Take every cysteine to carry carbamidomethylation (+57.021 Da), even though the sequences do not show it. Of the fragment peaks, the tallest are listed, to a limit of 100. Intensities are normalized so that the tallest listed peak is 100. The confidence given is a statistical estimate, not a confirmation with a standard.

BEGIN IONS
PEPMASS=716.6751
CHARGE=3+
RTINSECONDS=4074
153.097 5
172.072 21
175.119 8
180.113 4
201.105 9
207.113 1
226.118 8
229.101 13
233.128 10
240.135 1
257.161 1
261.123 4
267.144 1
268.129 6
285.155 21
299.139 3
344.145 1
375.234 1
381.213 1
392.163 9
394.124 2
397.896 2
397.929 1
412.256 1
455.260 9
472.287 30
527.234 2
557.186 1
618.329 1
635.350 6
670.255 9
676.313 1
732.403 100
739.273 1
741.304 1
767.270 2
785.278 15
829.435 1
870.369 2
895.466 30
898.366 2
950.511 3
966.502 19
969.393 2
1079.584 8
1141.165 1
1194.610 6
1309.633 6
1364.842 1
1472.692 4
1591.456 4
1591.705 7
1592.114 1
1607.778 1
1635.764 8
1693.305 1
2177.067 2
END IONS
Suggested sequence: NGIPMYYDDLAYPYPSIR (near certain)
Mods: none
Formula: C100H142N22O29S
Explained intensity: 85%
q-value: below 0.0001
From protein: Cytochrome-c oxidase (G4VS06)
Order not fixed by the main ion series: N1-G2, P4-M5, S16-I17
Interpreted peaks: y1 175.119 | y3 375.234 | y4 472.287 | y5 635.350 | y6 732.403 | y7 895.466 | y8 966.502 | y9 1079.584 | y10 1194.610 | y11 1309.633 | y12 1472.692 | y13 1635.764 | b2 172.072 | b3 285.155 | b6 676.313 | y4-17 455.260 | y5-17 618.329 | b3-18 267.144 | b3-17 268.129 | a3 257.161 | int PM-28 201.105 | int PM 229.101 | int YP-28 233.128 | int YP 261.123 | int DDL 344.145 | int PMY 392.163 | int YDD 394.124 | int YYDD 557.186 | int PMYYD 670.255 | int PMYYDD 785.278

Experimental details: Species sampled: Schistosoma mansoni. Sample details: material: esophageal fragment; time: adult, 45 days after mouse infection. Enzyme used for proteolysis: trypsin.